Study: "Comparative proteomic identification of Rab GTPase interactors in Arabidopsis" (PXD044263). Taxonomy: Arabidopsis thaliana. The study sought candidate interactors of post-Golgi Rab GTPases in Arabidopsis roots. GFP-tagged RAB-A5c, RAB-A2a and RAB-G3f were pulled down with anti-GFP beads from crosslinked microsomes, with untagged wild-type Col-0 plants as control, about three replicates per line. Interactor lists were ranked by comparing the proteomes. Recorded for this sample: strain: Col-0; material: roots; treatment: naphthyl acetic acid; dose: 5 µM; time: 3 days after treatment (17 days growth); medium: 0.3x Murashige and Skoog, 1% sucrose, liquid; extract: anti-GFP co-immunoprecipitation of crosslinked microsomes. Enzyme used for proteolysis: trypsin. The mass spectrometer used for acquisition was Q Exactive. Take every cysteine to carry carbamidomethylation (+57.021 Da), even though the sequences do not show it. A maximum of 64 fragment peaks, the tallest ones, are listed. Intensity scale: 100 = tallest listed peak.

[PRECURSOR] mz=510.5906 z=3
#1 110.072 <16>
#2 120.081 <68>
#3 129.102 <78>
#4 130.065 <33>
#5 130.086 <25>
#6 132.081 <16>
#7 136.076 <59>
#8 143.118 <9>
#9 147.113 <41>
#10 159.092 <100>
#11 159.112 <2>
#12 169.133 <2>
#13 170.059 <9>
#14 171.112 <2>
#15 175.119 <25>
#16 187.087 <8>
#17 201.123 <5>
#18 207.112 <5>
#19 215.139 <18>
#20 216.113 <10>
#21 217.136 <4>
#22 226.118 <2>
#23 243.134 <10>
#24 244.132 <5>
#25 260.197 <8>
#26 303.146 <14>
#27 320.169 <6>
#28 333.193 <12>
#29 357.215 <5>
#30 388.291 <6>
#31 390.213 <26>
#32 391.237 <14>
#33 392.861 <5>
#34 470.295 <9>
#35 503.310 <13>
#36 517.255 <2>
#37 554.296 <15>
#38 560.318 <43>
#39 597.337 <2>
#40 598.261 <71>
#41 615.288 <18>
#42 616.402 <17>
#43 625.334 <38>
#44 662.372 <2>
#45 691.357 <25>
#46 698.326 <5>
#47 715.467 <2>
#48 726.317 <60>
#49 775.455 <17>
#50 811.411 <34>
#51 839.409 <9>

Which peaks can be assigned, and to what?
147.113 → y1 +K
333.193 → y2 +W
390.213 → y3 +G
560.318 → y5 +GL
691.357 → y6 +M
320.169 → b2 +YR
598.261 → b4 +YD
726.317 → b5 +Q
839.409 → b6 +L
129.102 → y1-18
130.086 → y1-17
303.146 → b2-17
698.326 → a5
811.411 → a6
143.118 → internal GL-28
171.112 → internal GL
136.076 → immonium Y
159.092 → immonium W

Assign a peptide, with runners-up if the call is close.
YRYDQLMGLGWK
Match confidence: 0.99

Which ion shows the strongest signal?
Peak at m/z 159.092, assigned immonium W: the immonium ion of tryptophan.